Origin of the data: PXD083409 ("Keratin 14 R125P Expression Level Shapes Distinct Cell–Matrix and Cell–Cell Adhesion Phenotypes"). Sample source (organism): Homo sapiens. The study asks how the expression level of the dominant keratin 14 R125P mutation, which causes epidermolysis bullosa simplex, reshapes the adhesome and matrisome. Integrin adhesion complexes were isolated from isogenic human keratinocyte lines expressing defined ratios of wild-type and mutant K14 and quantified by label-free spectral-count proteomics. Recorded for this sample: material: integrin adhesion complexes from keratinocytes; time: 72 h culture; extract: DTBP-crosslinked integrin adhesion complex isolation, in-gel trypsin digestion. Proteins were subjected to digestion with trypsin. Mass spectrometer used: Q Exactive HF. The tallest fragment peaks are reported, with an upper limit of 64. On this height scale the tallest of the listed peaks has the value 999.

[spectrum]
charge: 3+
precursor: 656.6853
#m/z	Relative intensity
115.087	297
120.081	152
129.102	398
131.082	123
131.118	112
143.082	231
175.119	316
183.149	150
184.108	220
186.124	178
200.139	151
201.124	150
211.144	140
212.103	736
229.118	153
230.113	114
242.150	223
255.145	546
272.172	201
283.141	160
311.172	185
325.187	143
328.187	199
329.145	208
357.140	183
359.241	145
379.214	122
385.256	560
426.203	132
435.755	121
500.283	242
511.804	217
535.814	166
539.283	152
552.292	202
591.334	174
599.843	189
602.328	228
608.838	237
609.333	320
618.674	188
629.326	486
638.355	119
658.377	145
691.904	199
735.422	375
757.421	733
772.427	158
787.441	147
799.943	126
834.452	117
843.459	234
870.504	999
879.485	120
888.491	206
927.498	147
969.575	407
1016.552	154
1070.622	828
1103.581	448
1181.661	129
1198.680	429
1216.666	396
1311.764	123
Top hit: AASAS[Dehydrated]ESALQTVIKEDLPR [0.85]
Modified residues: dehydration on S5; Matched intensity: 62%; Bonds covered: 17 of 18; Protein: Laminin subunit alpha-3 (LAMA3, Q16787); Observed mass: 1967.034 Da; Stretches of unproven order: none
Explained peaks:
115.087 → a2
143.082 → b2
175.119 → y1
183.149 → internal-LP-CO
201.124 → internal-TV
211.144 → internal-LP
212.103 → b3-H2O
229.118 → internal-DL
230.113 → b3
242.150 → internal-LQ
255.145 → y2-NH3
272.172 → y2
283.141 → b4-H2O
357.140 → internal-SAS[Dehydrated]E
379.214 → y6^2
385.256 → y3
435.755 → y7^2
500.283 → y4
535.814 → y9^2
591.334 → y10-NH3^2
599.843 → y10^2
629.326 → y5
691.904 → y12^2
735.422 → y13^2
757.421 → y6
799.943 → y14^2
834.452 → y15^2
870.504 → y7
969.575 → y8
1070.622 → y9
1181.661 → y10-NH3
1198.680 → y10
1311.764 → y11